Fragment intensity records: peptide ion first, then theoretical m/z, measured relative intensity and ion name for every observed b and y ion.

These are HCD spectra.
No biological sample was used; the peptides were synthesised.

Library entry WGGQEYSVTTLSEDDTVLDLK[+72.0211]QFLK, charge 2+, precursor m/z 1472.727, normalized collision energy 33
147.113 547 (y(1))
407.265 425 (y(3))
429.188 654 (b(4))
535.324 350 (y(4))
558.231 448 (b(5))
735.440 691 (y(5))
848.524 1000 (y(6))
963.551 873 (y(7))
1076.635 727 (y(8))
1112.583 283 (y(19)^2)
1276.751 330 (y(10))
1722.880 781 (y(14))

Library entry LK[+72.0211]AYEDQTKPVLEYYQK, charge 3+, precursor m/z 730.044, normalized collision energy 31
147.113 395 (y(1))
275.171 266 (y(2))
314.207 956 (b(2))
339.179 43 (b(5)^2)
385.245 455 (b(3))
422.216 22 (y(6)^2)
438.235 260 (y(3))
471.750 31 (y(7)^2)
511.245 72 (b(8)^2)
520.277 49 (y(8)^2)
584.324 90 (y(9)^2)
601.298 219 (y(4))
677.350 125 (b(5))
756.391 85 (y(12)^2)
792.377 59 (b(6))
794.417 9 (b(13)^2)
820.912 252 (y(13)^2)
843.425 107 (y(6))
902.444 296 (y(14)^2)
920.436 29 (b(7))
937.962 453 (y(15)^2)
942.493 25 (y(7))
1021.484 34 (b(8))
1038.020 96 (y(16)^2)
1039.546 1000 (y(8))
1167.641 94 (y(9))
1268.688 50 (y(10))
1511.774 16 (y(12))
1587.826 5 (b(13))
1640.817 6 (y(13))

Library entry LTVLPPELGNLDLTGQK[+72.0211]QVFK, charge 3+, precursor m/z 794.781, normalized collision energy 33
147.113 405 (y(1))
197.128 588 (y(3)^2)
215.139 438 (b(2))
261.158 542 (y(4)^2)
294.181 560 (y(2))
314.207 609 (b(3))
393.250 342 (y(3))
425.245 26 (y(6)^2)
427.292 209 (b(4))
453.756 48 (y(7)^2)
504.280 191 (y(8)^2)
521.308 279 (y(4))
524.344 36 (b(5))
560.822 24 (y(9)^2)
721.424 330 (y(5))
750.440 122 (b(7))
760.409 30 (y(13)^2)
849.483 149 (y(6))
863.524 65 (b(8))
906.504 1000 (y(7))
920.545 44 (b(9))
929.999 147 (y(16)^2)
978.525 996 (y(17)^2)
1007.552 825 (y(8))
1034.588 122 (b(10))
1120.636 328 (y(9))
1235.663 487 (y(10))
1262.699 63 (b(12))
1348.747 103 (y(11))
1375.783 24 (b(13))
1462.790 37 (y(12))
1519.812 109 (y(13))
1632.896 35 (y(14))
1761.938 23 (y(15))
1858.991 31 (y(16))

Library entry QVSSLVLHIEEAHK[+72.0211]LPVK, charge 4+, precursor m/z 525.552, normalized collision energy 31
147.113 966 (y(1))
228.134 294 (b(2))
246.181 111 (y(2))
315.166 85 (b(3))
328.721 72 (y(5)^2)
343.234 510 (y(3))
432.769 394 (y(7)^2)
456.318 301 (y(4))
458.258 1000 (y(11)^3)
495.952 156 (y(12)^3)
497.290 562 (y(8)^2)
528.975 454 (y(13)^3)
548.630 76 (b(14)^3)
561.811 175 (y(9)^2)
566.670 469 (y(14)^3)
586.325 10 (b(15)^3)
595.680 32 (y(15)^3)
614.351 18 (b(6))
618.353 320 (y(10)^2)
618.676 32 (b(16)^3)
624.691 165 (y(16)^3)
653.854 118 (b(12)^2)
656.434 305 (y(5))
686.883 519 (y(11)^2)
727.435 11 (b(7))
743.425 397 (y(12)^2)
792.959 306 (y(13)^2)
849.501 203 (y(14)^2)
864.494 14 (b(8))
893.017 16 (y(15)^2)
936.533 98 (y(16)^2)
993.573 31 (y(8))
1122.615 171 (y(9))
1235.699 15 (y(10))

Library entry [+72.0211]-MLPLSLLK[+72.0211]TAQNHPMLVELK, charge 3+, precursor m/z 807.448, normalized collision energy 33
147.113 491 (y(1))
204.069 358 (b(1))
260.197 643 (y(2))
317.153 436 (b(2))
389.239 275 (y(3))
414.206 237 (b(3))
415.246 98 (y(7)^2)
488.308 199 (y(4))
527.290 79 (b(4))
601.392 136 (y(5))
640.345 177 (y(11)^2)
690.869 361 (y(12)^2)
790.927 482 (y(13)^2)
829.485 1000 (y(7))
847.469 316 (y(14)^2)
904.011 152 (y(15)^2)
947.527 441 (y(16)^2)
966.544 203 (y(8))
1004.069 105 (y(17)^2)
1052.595 204 (y(18)^2)
1080.587 206 (y(9))
1208.646 201 (y(10))
1279.683 332 (y(11))
1380.730 585 (y(12))
1580.846 189 (y(13))
1693.931 91 (y(14))

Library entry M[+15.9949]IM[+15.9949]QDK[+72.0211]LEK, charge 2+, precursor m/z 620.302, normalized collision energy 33
147.113 1000 (y(1))
261.127 83 (b(2))
276.155 87 (y(2))
389.239 54 (y(3))
408.162 26 (b(3))
490.242 33 (y(7)^2)
546.784 28 (y(8)^2)
589.356 117 (y(4))
704.383 107 (y(5))
832.441 113 (y(6))
979.477 323 (y(7))
1093.490 65 (b(8))

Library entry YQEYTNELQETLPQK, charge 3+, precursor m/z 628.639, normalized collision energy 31
147.113 109 (y(1))
275.171 13 (y(2))
292.129 116 (b(2))
372.224 262 (y(3))
421.172 45 (b(3))
478.774 3 (y(8)^2)
485.308 52 (y(4))
584.235 24 (b(4))
586.356 1000 (y(5))
685.283 23 (b(5))
715.398 102 (y(6))
799.326 22 (b(6))
843.457 109 (y(7))
928.368 58 (b(7))
956.541 13 (y(8))
1085.584 3 (y(9))
1169.511 3 (b(9))

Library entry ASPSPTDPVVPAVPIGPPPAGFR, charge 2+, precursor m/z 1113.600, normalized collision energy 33
175.119 112 (y(1))
343.161 39 (b(4))
656.289 57 (b(7))
741.404 109 (y(7))
798.426 98 (y(8))
852.410 27 (b(9))
942.523 33 (y(19)^2)
951.478 95 (b(10))
1008.562 646 (y(10))
1107.631 48 (y(11))
1178.668 34 (y(12))
1275.721 1000 (y(13))
1315.689 24 (b(14))
1374.789 121 (y(14))
1473.858 30 (y(15))
1570.910 273 (y(16))
1685.937 37 (y(17))